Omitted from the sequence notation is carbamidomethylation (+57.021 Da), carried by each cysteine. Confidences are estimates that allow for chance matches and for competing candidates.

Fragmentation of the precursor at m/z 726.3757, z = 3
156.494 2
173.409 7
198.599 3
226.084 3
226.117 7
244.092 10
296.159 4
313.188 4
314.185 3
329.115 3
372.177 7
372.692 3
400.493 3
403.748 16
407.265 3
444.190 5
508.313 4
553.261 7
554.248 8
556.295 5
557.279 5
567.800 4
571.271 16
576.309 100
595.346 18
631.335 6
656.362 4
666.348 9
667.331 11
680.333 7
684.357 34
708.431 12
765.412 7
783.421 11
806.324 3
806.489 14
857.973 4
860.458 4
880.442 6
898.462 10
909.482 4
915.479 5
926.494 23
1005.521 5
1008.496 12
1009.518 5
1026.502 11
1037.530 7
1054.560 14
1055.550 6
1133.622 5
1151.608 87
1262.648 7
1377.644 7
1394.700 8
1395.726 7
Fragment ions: 226.117 [internal QP], 244.092 [internal DQ], 296.159 [b3-NH3], 313.188 [b3], 372.177 [internal LEE], 407.265 [y3], 444.190 [internal PQW[Dioxidation]], 508.313 [y4], 553.261 [b5-H2O], 554.248 [b5-NH3], 567.800 [y9-NH3++], 571.271 [b5], 576.309 [y9++], 595.346 [y5], 631.335 [y10-H2O++], 656.362 [a6], 666.348 [b6-H2O], 667.331 [b6-NH3], 684.357 [b6], 708.431 [y6], 765.412 [b7-H2O], 783.421 [b7], 880.442 [b8-H2O], 898.462 [b8], 909.482 [y7-NH3], 926.494 [y7], 1008.496 [b9-H2O], 1026.502 [b9], 1037.530 [y8-NH3], 1054.560 [y8], 1151.608 [y9], 1262.648 [y10-NH3], 1394.700 [y11]
Best match: QALEELVDQPQW[Dioxidation]ISTFLK, high, 90%
Modified residues: dioxidation on W12
Monoisotopic mass: 2176.1052 Da
Matched intensity: 80%
Backbone bonds with an ion: 12 of 17
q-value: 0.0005
Source protein: Oligopeptide-binding protein AppA (appA1, A0A0D8FR19)
Location: 359-376
Observed mass: 2176.105 Da
Order not shown by the fragments: Q1-L3, F16-K18

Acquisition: The specimen is from Ferrimicrobium acidiphilum DSM 19497. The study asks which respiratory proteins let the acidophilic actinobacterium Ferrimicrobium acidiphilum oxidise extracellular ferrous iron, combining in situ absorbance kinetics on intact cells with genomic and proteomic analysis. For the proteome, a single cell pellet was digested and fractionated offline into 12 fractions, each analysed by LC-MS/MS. Recorded for this sample: strain: DSM 19497; material: cells. Digest: trypsin. Spectra were recorded on Orbitrap Fusion using HCD fragmentation.